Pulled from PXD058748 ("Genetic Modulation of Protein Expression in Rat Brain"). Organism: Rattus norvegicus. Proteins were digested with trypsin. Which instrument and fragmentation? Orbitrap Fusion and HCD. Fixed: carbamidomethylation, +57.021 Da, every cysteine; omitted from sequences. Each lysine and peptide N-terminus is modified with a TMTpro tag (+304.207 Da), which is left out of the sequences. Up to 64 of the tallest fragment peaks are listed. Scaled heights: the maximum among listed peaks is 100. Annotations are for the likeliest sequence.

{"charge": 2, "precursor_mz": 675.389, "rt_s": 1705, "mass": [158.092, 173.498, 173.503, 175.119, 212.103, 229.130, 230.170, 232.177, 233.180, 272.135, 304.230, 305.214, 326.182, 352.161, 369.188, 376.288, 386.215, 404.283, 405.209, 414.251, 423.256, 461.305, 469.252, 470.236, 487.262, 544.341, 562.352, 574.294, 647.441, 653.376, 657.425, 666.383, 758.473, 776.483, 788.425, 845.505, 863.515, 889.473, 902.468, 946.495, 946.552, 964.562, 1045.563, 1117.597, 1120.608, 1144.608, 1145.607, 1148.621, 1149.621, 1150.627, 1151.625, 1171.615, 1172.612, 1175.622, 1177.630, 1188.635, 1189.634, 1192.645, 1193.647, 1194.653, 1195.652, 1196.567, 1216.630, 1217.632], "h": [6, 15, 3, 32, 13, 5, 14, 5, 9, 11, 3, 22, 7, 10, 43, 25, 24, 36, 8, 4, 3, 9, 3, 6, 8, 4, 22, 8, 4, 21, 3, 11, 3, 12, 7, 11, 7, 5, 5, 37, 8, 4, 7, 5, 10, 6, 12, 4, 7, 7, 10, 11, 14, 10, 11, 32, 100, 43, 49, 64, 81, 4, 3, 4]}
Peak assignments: 158.09 -> y1-NH3; 175.12 -> y1; 272.14 -> y2-NH3; 305.21 -> tag ion; 369.19 -> y3-NH3; 376.29 -> a1; 386.22 -> y3; 404.28 -> b1; 461.31 -> b2; 469.25 -> y4-H2O; 470.24 -> y4-NH3; 487.26 -> y4; 544.34 -> b3-H2O; 562.35 -> b3; 574.29 -> y5; 657.43 -> b4-H2O; 666.38 -> prec-H2O++; 758.47 -> b5-H2O; 776.48 -> b5; 788.43 -> y7; 845.51 -> b6-H2O; 863.52 -> b6; 889.47 -> y8; 946.50 -> y9; 946.55 -> b7-H2O; 964.56 -> b7
Candidates:
#1 VGTITSTPNR	near certain, 99%
Intensity explained: 37%; From protein: Protein phosphatase 1H (Ppm1h, Q5M821); Species: Rattus norvegicus; Precursor neutral mass: 1348.763 Da